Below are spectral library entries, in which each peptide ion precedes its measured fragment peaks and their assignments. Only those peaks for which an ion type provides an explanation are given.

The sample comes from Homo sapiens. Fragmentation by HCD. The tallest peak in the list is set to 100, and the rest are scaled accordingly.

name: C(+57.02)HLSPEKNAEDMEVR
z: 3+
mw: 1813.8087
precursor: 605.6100
ProductMz I         label
=============================
110.0711  66        immonium H
175.1183  69        y1
274.1864  98        y2
298.0958  100       b2
355.1957  30        internal-PEK
411.1788  46        b3
498.2100  29        b4
534.2706  30        y4
649.2946  36        y5
659.3046  32        y11(2+)
702.8217  33        y12(2+)
778.3356  45        y6
849.3731  53        y7
963.4158  53        y8
Assignment confidence: 99%